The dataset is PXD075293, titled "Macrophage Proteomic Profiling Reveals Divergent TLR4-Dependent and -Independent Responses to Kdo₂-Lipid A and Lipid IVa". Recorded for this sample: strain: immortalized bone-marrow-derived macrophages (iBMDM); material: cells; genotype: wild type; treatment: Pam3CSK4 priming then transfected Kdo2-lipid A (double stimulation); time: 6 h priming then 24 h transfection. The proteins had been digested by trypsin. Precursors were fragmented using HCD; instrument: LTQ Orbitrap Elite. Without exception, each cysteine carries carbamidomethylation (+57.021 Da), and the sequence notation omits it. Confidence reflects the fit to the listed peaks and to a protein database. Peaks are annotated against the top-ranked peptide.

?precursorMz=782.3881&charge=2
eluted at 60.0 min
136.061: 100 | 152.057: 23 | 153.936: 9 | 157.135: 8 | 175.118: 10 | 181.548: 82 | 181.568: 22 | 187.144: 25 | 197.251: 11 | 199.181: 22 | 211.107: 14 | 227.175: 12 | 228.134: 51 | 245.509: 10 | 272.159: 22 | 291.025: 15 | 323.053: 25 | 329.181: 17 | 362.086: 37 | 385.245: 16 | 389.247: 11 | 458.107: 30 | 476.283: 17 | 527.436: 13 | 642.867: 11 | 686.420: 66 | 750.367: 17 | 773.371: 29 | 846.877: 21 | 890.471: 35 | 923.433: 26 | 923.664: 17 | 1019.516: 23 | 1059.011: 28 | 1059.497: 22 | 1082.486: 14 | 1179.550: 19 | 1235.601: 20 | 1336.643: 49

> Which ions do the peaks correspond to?
175.118 (y1), 389.247 (y3), 476.283 (y4), 686.420 (y6), 890.471 (y8), 1019.516 (y9), 1235.601 (y11), 1336.643 (y12), 228.134 (b2), 329.181 (b3), 211.107 (b2-NH3), 773.371 (precursor-H2O^2+)

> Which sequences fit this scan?
VQTSEEGM(+15.99)PLSTIR (near certain)

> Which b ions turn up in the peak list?
b2 and b3.

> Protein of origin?
Cyclin-dependent kinase 6 (Cdk6, Q64261), residues 47 to 60.